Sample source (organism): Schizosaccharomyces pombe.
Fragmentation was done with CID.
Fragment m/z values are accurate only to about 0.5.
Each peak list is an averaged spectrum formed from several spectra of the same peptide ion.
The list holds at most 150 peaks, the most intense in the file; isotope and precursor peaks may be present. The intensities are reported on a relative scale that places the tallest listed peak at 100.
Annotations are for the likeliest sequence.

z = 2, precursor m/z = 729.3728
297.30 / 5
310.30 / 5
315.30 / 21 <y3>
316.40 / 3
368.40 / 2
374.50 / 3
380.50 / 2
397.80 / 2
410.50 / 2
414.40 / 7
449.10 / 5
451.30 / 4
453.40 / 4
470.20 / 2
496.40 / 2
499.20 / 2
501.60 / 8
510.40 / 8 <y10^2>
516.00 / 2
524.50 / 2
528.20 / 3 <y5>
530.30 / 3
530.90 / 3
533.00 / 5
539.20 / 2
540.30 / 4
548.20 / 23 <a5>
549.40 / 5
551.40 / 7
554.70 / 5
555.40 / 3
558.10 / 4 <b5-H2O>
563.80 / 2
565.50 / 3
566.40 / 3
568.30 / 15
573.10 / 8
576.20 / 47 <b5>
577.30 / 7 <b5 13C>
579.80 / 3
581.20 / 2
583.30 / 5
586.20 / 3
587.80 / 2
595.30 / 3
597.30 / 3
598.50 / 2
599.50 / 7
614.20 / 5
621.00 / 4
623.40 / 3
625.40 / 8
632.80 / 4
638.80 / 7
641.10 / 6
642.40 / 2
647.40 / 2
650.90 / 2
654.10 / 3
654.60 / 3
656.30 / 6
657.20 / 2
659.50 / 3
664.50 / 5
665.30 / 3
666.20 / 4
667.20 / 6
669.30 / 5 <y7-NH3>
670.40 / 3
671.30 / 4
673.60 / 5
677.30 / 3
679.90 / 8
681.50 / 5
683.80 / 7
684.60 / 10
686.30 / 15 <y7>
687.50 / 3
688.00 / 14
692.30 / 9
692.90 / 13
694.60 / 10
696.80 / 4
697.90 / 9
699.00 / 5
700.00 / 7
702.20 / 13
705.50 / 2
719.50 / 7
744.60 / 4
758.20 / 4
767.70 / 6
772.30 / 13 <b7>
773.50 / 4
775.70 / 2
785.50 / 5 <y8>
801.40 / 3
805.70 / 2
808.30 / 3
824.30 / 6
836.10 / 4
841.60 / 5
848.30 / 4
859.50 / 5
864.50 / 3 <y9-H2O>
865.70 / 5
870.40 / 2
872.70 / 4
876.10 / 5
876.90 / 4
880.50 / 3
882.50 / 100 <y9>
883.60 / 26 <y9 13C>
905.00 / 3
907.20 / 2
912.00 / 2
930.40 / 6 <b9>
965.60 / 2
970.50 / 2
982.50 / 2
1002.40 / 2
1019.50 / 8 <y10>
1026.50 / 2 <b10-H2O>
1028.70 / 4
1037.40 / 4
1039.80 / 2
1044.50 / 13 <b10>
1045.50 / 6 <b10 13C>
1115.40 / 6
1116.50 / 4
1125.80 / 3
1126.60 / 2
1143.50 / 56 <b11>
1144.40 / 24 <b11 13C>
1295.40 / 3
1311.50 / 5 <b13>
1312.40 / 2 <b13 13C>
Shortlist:
* Q[-17.0265]PTEHPVSANVPAK: 99%
Molecular formula: C64H100N18O21; Calculated mass: 1456.7310 Da; Share of listed intensity explained: 45%; Protein match: CRAL-TRIO domain-containing protein C23B6.04c (SPCC23B6.04c, Q9UU99); Protein positions: 232-245; Species: Schizosaccharomyces pombe; Order not fixed by the main ion series: Q1-E4, S8-A9, P12-A13